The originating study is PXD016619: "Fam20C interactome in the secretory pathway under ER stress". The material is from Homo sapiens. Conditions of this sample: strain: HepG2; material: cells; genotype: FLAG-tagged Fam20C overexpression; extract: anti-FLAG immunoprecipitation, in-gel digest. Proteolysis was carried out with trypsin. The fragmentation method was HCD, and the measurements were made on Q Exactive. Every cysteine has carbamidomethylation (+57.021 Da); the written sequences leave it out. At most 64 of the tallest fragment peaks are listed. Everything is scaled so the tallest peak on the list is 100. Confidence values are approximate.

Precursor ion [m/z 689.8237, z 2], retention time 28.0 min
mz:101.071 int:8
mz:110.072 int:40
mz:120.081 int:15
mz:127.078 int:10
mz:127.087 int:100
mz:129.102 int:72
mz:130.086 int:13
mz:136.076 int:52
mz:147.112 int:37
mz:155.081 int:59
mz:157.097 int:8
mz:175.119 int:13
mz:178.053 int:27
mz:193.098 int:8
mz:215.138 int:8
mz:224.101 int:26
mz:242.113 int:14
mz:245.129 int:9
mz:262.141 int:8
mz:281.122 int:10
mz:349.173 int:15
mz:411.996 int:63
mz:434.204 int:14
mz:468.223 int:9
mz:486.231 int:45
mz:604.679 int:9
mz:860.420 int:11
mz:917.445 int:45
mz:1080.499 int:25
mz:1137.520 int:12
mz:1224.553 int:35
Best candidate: GPSGYGFNLHSDK
Estimated confidence: very strong
Elemental formula: C61H87N17O20
Theoretical neutral mass: 1377.6313 Da
Matched intensity: 79%
Bonds covered: 9 of 12
Precursor neutral mass: 1377.633 Da
Residues whose order the peaks leave open: G1-P2, F7-L9
Fragment assignments: 110.07 is imm(H), 120.08 is imm(F), 127.09 is a2, 129.10 is y1-H2O, 130.09 is y1-NH3, 136.08 is imm(Y), 147.11 is y1, 155.08 is b2, 224.10 is b3-H2O, 242.11 is b3, 262.14 is y2, 281.12 is b4-H2O, 349.17 is y3, 468.22 is y4-H2O, 486.23 is y4, 860.42 is y7, 917.45 is y8, 1080.50 is y9, 1137.52 is y10, 1224.55 is y11